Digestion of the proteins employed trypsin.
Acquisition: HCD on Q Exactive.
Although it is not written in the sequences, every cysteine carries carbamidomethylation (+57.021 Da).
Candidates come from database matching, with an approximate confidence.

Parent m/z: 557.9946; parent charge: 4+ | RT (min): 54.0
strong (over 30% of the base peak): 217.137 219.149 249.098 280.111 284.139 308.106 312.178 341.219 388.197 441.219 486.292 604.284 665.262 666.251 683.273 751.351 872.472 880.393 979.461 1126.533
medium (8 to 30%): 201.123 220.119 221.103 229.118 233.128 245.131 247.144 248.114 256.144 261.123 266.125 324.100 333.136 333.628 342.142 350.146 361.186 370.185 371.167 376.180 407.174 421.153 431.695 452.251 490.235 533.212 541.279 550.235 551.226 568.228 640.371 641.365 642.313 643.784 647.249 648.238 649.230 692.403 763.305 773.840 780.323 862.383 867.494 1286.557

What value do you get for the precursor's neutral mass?
The calculation (m/z − 1.00728) × 4 returns 2227.949 Da.

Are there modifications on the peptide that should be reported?
No, nothing to report.

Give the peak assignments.
| m/z | ion |
|---|---|
| 201.123 | VE-28 internal |
| 219.149 | FV-28 internal |
| 229.118 | VE internal |
| 233.128 | PY-28 internal |
| 247.144 | FV internal |
| 248.114 | b(2)-18 |
| 249.098 | b(2)-17 |
| 261.123 | PY internal |
| 266.125 | b(2) |
| 280.111 | CF-28 internal |
| 308.106 | CF internal |
| 312.178 | y(2) |
| 324.100 | YC internal |
| 333.136 | b(6)-18^2 |
| 333.628 | b(6)-17^2 |
| 342.142 | b(6)^2 |
| 350.146 | b(3)-17 |
| 376.180 | y(5)^2 |
| 407.174 | CFV internal |
| 421.153 | PYC internal |
| 431.695 | y(6)-18^2 |
| 441.219 | y(3) |
| 490.235 | y(7)^2 |
| 550.235 | b(5)-18 |
| 551.226 | b(5)-17 |
| 604.284 | y(4) |
| 643.784 | y(9)^2 |
| 665.262 | b(6)-18 |
| 666.251 | b(6)-17 |
| 683.273 | b(6) |
| 751.351 | y(5) |
| 763.305 | b(7)-17 |
| 773.840 | y(11)^2 |
| 780.323 | b(7) |
| 862.383 | y(6)-18 |
| 880.393 | y(6) |
| 979.461 | y(7) |
| 1126.533 | y(8) |
| 1286.557 | y(9) |

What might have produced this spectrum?
1. QHTSNDPYCFVEFYEHR	high